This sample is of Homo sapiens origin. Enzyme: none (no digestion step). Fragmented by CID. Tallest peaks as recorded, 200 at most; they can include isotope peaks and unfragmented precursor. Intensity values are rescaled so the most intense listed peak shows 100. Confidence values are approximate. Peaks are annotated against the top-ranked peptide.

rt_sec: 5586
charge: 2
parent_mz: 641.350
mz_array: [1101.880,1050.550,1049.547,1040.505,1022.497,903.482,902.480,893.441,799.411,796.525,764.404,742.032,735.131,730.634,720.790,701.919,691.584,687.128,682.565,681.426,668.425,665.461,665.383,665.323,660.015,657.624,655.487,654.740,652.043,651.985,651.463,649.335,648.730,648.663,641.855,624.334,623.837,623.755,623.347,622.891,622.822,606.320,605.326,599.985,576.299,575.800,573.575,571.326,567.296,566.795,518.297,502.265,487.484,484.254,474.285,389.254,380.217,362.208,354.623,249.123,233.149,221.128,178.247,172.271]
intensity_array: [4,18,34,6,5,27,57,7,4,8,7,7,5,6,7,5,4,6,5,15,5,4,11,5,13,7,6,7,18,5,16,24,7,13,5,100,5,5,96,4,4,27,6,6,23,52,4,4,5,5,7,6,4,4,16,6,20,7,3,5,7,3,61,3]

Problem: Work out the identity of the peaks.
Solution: b8 = 902.48; b10 2+ = 575.80; b9 = 1049.55; b8 isotope = 903.48; b5 = 649.34; b10 2+ isotope = 576.30; y3 = 380.22; b9 isotope = 1050.55; b4 = 518.30; y8 = 893.44; y7 = 764.40; y2 = 233.15; y3-H2O = 362.21; b3 = 389.25; y9 = 1040.51; b10-H2O 2+ isotope = 567.30; y9-H2O = 1022.50; b10-H2O 2+ = 566.80

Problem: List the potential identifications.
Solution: KIFEMGPVFTL 99%

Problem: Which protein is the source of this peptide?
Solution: Cytochrome c oxidase subunit 2 (MT-CO2, P00403), residues 217 to 227.

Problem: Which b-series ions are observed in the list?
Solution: b3, b4, b5, b8, b9 and b10.

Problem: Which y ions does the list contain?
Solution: y2, y3, y7, y8 and y9.

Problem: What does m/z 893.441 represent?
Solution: m/z 893.441 is assigned as y8, that is, the last 8 residues (EMGPVFTL), charge 1+.